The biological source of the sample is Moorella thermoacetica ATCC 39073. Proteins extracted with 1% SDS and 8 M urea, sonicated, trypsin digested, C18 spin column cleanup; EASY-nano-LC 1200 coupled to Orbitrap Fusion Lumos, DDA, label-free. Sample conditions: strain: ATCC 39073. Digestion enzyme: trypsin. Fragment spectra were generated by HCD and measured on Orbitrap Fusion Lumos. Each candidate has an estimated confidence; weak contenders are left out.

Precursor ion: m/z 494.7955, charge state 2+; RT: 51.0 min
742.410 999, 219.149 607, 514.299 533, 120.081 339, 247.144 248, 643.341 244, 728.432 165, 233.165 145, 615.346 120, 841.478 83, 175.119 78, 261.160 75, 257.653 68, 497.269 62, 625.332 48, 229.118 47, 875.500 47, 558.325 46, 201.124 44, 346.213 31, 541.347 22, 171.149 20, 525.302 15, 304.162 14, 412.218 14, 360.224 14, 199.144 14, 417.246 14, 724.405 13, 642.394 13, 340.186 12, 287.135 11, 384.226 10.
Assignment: IFLGPTGVGK 95%
Theoretical neutral mass: 987.5753 Da; Precursor error: +1.1 ppm; Explained intensity: 23%; Cleavages seen: 5 of 9; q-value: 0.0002; Residues whose order the peaks leave open: P5-T6, G7-K10
Fragment matches:
  120.08 Imm-F
  233.17 a(2)+
  261.16 b(2)+
  360.22 y(4)+
  412.22 int PTGVG
  558.33 y(6)+
  615.35 y(7)+
  728.43 y(8)+
  875.50 y(9)+